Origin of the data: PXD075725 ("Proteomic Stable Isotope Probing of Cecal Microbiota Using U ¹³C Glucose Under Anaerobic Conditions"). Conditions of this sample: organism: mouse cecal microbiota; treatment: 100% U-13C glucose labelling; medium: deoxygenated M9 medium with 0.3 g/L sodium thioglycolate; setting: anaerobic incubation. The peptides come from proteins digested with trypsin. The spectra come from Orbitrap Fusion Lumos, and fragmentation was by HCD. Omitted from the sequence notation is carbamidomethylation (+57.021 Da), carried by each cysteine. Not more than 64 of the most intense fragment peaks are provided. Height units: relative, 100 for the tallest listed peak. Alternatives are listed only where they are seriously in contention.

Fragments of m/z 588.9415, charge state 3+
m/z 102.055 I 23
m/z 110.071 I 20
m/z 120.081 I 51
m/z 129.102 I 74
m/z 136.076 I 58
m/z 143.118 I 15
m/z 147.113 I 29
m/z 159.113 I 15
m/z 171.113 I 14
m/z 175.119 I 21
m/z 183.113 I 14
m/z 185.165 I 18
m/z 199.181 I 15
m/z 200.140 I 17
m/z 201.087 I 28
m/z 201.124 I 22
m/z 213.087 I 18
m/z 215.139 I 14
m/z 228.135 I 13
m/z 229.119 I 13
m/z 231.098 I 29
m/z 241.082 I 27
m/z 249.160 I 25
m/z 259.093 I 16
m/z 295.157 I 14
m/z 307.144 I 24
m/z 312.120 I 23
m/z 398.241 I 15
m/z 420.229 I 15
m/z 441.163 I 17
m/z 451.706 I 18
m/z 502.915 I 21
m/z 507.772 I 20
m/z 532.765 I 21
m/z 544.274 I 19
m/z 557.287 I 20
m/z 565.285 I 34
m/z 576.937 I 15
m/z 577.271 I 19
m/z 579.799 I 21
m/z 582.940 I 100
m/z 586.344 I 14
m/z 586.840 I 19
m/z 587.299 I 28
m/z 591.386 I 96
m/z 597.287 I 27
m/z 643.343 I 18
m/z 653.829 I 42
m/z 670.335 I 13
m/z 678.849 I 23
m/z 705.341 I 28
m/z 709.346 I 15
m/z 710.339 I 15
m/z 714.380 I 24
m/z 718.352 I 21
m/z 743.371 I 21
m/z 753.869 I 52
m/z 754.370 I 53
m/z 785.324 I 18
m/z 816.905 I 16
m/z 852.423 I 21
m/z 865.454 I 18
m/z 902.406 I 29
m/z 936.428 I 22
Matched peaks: 582.94 precursor-H2O+++, 129.10 y1-H2O+, 136.08 imm(Y), 754.37 y12++ iso1, 753.87 y12++, 653.83 y10++, 147.11 y1+, 231.10 a2+, 597.29 y9++, 241.08 b2-H2O+, 307.14 y2+, 102.06 a1+, 312.12 b3-H2O+, 936.43 y7+, 718.35 y11++, 532.77 y8++, 502.92 y12+++, 110.07 imm(H), 557.29 y4+, 441.16 b4-H2O+, 259.09 b2+, 420.23 y3+, 709.35 y11-H2O++
Best match: EEAELEKSYEHLCK (secure)
Modifications: only the fixed ones; Monoisotopic mass: 1763.8036 Da; Mass error: -0.5 ppm; Bond coverage: 10 of 13; Precursor neutral mass: 1763.803 Da; Order taken from the database: S8-E10